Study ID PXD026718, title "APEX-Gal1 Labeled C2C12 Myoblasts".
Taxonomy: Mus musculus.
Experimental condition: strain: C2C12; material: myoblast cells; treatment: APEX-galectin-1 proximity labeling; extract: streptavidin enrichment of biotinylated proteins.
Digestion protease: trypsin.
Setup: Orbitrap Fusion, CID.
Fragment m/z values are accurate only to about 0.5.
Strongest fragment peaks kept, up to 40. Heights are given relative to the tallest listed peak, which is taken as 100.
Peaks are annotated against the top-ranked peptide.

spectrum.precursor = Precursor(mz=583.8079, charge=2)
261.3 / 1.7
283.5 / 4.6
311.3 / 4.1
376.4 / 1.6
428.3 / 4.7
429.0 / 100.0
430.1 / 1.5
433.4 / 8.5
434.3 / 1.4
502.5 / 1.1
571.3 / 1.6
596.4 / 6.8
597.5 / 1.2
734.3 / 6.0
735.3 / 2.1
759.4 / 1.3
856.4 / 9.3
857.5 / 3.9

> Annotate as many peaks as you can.
mz,ion
376.4,y1 +K[TMT6plex]
433.4,y2 +G
596.4,y3 +Y
856.4,y5 +PY
429.0,y5²⁺
311.3,b2 +YF
571.3,b4 +PY
734.3,b5 +Y
434.3,y2 isotope
597.5,y3 isotope
735.3,b5 isotope
857.5,y5 isotope

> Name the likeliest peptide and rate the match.
YFPYYGK[TMT6plex]
Conf.: 0.99
Could also be: none found

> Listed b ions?
b2, b4 and b5.